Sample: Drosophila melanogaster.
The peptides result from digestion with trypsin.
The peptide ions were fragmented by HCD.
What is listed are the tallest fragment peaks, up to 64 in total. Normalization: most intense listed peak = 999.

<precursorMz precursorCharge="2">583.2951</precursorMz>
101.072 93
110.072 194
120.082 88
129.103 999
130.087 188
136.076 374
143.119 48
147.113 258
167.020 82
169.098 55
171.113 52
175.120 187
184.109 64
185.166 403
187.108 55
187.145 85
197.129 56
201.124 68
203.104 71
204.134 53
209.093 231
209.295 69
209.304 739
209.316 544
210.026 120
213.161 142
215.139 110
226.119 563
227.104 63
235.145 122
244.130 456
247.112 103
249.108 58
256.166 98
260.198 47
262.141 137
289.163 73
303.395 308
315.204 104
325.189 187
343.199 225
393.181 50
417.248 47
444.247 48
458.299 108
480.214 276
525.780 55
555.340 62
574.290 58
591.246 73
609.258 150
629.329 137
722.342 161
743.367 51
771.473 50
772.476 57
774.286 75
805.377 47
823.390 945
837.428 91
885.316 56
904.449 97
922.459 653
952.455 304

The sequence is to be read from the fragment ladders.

At charge 2+, a precursor m/z of 583.2951 gives a neutral mass of 1164.576 Da.

Beginning at water plus a proton (19.018), read the y ions from the C-terminus:
y1 147.113: +128.095 = K
y2 262.141: +115.028 = D
y3 393.181: +131.040 = M
y4 480.214: +87.033 = S
y5 609.258: +129.044 = E
y6 722.342: +113.084 = L/I
y7 823.390: +101.048 = T
y8 922.459: +99.069 = V
Gap from the last y ion to MH+: 243.12 = possibly D + K, or R + S (order not shown)

Starting from a proton (1.007), the b series reads from the N-terminus:
b2 244.130: +243.123 = possibly D + K, or R + S (order not shown)
b3 343.199: +99.069 = V
b4 444.247: +101.048 = T
b? 904.449: +460.202 = a stretch of undetermined residues
From the end of the b ladder to the whole peptide (MH+, less water): 243.12 = possibly D + K, or R + S (order not shown)

Together the steps give <gap 243.123>VTLESMDK, with each open stretch written as its mass. Read L as L or I.

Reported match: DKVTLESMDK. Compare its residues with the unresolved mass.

The gap of 243.123 is DK, calculated 243.122.
Calculated mass 1164.570 Da; observed 1164.576 Da.

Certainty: confident
Fragment matches: 147.113 y1 | 262.141 y2 | 393.181 y3 | 480.214 y4 | 609.258 y5 | 722.342 y6 | 823.390 y7 | 922.459 y8 | 525.780 y9++ | 244.130 b2 | 343.199 b3 | 444.247 b4 | 904.449 b8 | 129.103 y1-H2O | 130.087 y1-NH3 | 591.246 y5-H2O | 805.377 y7-H2O | 226.119 b2-H2O | 227.104 b2-NH3 | 325.189 b3-H2O | 315.204 a3 | 574.290 prec-H2O++ | 187.145 TL-CO internal | 197.129 TL-H2O internal | 201.124 VT internal | 215.139 TL internal